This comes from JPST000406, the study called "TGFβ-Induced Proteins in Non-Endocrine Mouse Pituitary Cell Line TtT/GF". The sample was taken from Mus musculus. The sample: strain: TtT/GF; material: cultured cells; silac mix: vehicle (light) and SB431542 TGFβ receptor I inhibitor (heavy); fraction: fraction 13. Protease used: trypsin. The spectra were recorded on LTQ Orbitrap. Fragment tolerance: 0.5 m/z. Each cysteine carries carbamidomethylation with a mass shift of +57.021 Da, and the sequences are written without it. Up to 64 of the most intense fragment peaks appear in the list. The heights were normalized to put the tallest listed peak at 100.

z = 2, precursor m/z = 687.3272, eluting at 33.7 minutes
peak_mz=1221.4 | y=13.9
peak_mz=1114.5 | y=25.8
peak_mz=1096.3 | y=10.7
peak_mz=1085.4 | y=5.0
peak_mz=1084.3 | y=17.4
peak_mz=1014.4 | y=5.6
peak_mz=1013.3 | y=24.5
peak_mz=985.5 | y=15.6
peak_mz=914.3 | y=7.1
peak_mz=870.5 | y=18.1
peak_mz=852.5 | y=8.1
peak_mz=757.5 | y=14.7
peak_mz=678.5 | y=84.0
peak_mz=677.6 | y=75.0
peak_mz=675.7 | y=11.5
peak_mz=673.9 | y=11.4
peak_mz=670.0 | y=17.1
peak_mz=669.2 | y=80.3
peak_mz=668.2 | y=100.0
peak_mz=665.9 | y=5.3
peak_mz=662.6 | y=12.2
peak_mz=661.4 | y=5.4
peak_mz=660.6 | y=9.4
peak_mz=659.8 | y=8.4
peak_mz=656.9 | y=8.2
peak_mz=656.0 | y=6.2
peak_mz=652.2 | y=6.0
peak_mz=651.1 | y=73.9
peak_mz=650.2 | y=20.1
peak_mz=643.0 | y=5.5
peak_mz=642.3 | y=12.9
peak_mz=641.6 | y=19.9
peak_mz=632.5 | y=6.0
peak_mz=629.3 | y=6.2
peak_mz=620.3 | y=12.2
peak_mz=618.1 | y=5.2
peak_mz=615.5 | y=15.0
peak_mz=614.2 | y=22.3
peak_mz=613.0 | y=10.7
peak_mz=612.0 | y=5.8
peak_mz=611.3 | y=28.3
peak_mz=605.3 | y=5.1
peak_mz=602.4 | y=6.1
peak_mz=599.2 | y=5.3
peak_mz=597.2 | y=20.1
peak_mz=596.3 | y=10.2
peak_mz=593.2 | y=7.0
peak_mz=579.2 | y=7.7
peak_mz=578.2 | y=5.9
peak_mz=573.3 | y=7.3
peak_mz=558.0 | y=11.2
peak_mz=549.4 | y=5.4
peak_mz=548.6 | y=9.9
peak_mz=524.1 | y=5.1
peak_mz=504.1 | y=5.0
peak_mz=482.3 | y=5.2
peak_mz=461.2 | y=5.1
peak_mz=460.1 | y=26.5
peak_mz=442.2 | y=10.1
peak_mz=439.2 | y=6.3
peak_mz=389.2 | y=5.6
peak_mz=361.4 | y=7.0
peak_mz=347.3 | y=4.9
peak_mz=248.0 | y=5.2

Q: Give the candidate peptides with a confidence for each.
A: MQEDLCHVAHK[+6.0201] (confidence 99%)

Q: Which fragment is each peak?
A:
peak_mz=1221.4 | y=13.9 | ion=b(10)+
peak_mz=1114.5 | y=25.8 | ion=y(9)+
peak_mz=1096.3 | y=10.7 | ion=unassigned
peak_mz=1085.4 | y=5.0 | ion=b(9)+ 13C
peak_mz=1084.3 | y=17.4 | ion=b(9)+
peak_mz=1014.4 | y=5.6 | ion=b(8)+ 13C
peak_mz=1013.3 | y=24.5 | ion=b(8)+
peak_mz=985.5 | y=15.6 | ion=y(8)+
peak_mz=914.3 | y=7.1 | ion=b(7)+
peak_mz=870.5 | y=18.1 | ion=y(7)+
peak_mz=852.5 | y=8.1 | ion=unassigned
peak_mz=757.5 | y=14.7 | ion=y(6)+
peak_mz=678.5 | y=84.0 | ion=precursor-H2O++
peak_mz=677.6 | y=75.0 | ion=unassigned
peak_mz=675.7 | y=11.5 | ion=unassigned
peak_mz=673.9 | y=11.4 | ion=unassigned
peak_mz=670.0 | y=17.1 | ion=unassigned
peak_mz=669.2 | y=80.3 | ion=unassigned
peak_mz=668.2 | y=100.0 | ion=unassigned
peak_mz=665.9 | y=5.3 | ion=unassigned
peak_mz=662.6 | y=12.2 | ion=unassigned
peak_mz=661.4 | y=5.4 | ion=unassigned
peak_mz=660.6 | y=9.4 | ion=unassigned
peak_mz=659.8 | y=8.4 | ion=unassigned
peak_mz=656.9 | y=8.2 | ion=unassigned
peak_mz=656.0 | y=6.2 | ion=unassigned
peak_mz=652.2 | y=6.0 | ion=unassigned
peak_mz=651.1 | y=73.9 | ion=unassigned
peak_mz=650.2 | y=20.1 | ion=unassigned
peak_mz=643.0 | y=5.5 | ion=unassigned
peak_mz=642.3 | y=12.9 | ion=unassigned
peak_mz=641.6 | y=19.9 | ion=unassigned
peak_mz=632.5 | y=6.0 | ion=unassigned
peak_mz=629.3 | y=6.2 | ion=unassigned
peak_mz=620.3 | y=12.2 | ion=unassigned
peak_mz=618.1 | y=5.2 | ion=unassigned
peak_mz=615.5 | y=15.0 | ion=unassigned
peak_mz=614.2 | y=22.3 | ion=unassigned
peak_mz=613.0 | y=10.7 | ion=unassigned
peak_mz=612.0 | y=5.8 | ion=unassigned
peak_mz=611.3 | y=28.3 | ion=b(10)++
peak_mz=605.3 | y=5.1 | ion=unassigned
peak_mz=602.4 | y=6.1 | ion=unassigned
peak_mz=599.2 | y=5.3 | ion=b(5)-H2O+
peak_mz=597.2 | y=20.1 | ion=y(5)+
peak_mz=596.3 | y=10.2 | ion=unassigned
peak_mz=593.2 | y=7.0 | ion=unassigned
peak_mz=579.2 | y=7.7 | ion=unassigned
peak_mz=578.2 | y=5.9 | ion=unassigned
peak_mz=573.3 | y=7.3 | ion=unassigned
peak_mz=558.0 | y=11.2 | ion=y(9)++
peak_mz=549.4 | y=5.4 | ion=unassigned
peak_mz=548.6 | y=9.9 | ion=unassigned
peak_mz=524.1 | y=5.1 | ion=unassigned
peak_mz=504.1 | y=5.0 | ion=b(4)+
peak_mz=482.3 | y=5.2 | ion=unassigned
peak_mz=461.2 | y=5.1 | ion=y(4)+ 13C
peak_mz=460.1 | y=26.5 | ion=y(4)+
peak_mz=442.2 | y=10.1 | ion=y(4)-H2O+
peak_mz=439.2 | y=6.3 | ion=unassigned
peak_mz=389.2 | y=5.6 | ion=b(3)+
peak_mz=361.4 | y=7.0 | ion=unassigned
peak_mz=347.3 | y=4.9 | ion=unassigned
peak_mz=248.0 | y=5.2 | ion=unassigned

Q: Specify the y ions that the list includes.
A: y4, y5, y6, y7, y8 and y9.

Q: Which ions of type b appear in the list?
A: b3, b4, b7, b8, b9 and b10.